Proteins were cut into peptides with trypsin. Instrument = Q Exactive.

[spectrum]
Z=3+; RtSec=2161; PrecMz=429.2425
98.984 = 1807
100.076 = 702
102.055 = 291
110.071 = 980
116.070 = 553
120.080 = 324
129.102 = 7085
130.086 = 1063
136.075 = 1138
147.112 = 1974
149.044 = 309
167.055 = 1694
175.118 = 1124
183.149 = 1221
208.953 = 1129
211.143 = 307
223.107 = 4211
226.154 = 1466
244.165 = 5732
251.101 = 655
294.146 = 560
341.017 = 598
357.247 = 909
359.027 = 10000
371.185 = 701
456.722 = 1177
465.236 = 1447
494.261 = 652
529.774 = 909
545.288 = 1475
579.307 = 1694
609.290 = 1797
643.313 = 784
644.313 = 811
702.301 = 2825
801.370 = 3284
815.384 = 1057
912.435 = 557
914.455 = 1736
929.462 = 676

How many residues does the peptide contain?
11 residues.

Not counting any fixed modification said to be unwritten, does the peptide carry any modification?
No modifications to list.

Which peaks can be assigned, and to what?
[(147.112, "y1"), (244.165, "y2"), (357.247, "y3"), (529.774, "y9^2"), (579.307, "y10^2"), (929.462, "b8"), (465.236, "b8^2"), (129.102, "y1-H2O"), (130.086, "y1-NH3"), (226.154, "y2-H2O"), (211.143, "b2-NH3"), (912.435, "b8-NH3"), (456.722, "b8-NH3^2"), (102.055, "E immonium")]

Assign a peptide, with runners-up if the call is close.
KVVDRESDIPK
How sure: near certain